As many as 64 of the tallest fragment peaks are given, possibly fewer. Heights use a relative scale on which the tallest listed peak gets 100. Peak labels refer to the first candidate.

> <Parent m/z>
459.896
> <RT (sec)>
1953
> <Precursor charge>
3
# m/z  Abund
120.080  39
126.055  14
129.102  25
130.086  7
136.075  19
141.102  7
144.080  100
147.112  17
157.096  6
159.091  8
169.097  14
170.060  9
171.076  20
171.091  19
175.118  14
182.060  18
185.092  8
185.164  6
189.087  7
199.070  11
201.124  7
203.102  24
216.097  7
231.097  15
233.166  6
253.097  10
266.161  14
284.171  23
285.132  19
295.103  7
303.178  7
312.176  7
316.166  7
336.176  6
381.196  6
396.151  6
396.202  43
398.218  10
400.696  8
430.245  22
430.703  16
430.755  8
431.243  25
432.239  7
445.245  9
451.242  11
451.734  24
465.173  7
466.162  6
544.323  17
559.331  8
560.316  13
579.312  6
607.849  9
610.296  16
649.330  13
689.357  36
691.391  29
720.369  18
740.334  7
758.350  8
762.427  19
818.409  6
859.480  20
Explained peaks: imm F 120.080 | y5 691.391 | y1-H2O 129.102 | y3 431.243 | y2 284.171 | y7^2+ 430.245 | y7 859.480 | y6 762.427 | y1 147.112 | y4 544.323 | y2-H2O 266.161 | b2-H2O 199.070 | IFH internal 398.218 | y1-NH3 130.086 | PAF internal 316.166 | a2 189.087
ID: ESNTSPAFIFHK
Assignment confidence: confident
Mods: none
Molecular formula: C63H92N16O19
Theoretical neutral mass: 1376.6725 Da
Intensity explained: 30%
Bonds covered: 7 of 11
Source protein: Importin alpha re-exporter (CSE1, P33307)
Organism: Saccharomyces cerevisiae
Order taken from the database: E1-S5

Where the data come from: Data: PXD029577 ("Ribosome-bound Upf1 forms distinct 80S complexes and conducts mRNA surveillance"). Source species: Saccharomyces cerevisiae. Sample details: method: Orbitrap Fusion Lumos, C-terminal FLAG tag dataset. Peptides were produced with trypsin as the protease.